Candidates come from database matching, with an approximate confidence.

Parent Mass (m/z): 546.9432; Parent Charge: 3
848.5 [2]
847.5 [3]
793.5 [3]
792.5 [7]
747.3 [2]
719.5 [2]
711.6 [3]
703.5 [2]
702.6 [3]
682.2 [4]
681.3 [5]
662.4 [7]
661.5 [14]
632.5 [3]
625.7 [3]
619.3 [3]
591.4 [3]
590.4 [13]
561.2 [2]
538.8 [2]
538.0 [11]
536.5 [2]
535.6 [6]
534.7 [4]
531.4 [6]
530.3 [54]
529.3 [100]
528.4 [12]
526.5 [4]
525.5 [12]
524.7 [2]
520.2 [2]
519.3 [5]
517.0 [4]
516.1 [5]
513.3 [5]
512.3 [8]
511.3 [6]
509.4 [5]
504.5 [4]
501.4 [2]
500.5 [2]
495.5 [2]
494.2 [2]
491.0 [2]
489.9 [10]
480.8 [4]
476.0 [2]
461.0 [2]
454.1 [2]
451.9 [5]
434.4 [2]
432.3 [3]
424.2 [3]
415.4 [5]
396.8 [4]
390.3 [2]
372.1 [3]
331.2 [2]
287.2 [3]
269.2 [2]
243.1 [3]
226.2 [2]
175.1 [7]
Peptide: KSTPFASQMAAETAAK - 99%
PTMs: none
Calculated monoisotopic mass: 1637.8083 Da
Matched intensity: 22%
Cleavages seen: 6 of 15
Species: Clostridioides difficile
Stretches of unproven order: K1-A6, S7-Q8, T13-K16
Peak identities:
y4: 390.3
y8^2: 396.8
b9^2: 489.9
y10^2: 504.5
y5: 519.3
y5 isotope: 520.2
b10^2: 525.5
y6: 590.4
y6 isotope: 591.4
b6: 632.5
y7: 661.5
y7 isotope: 662.4
y8: 792.5
y8 isotope: 793.5
b8: 847.5

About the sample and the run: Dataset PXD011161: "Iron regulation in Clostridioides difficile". Sample species: Clostridioides difficile 050-P50-2011. Recorded for this sample: material: cells (cytoplasmic proteome); genotype: wild type; treatment: low iron; dose: 0.2 µM iron; time: exponential growth phase; medium: Clostridium difficile minimal medium (CDMM). Enzyme used for proteolysis: trypsin. Instrument = LTQ Orbitrap Elite; fragmentation = CID. The fragment scans are low resolution (about ±0.5 m/z).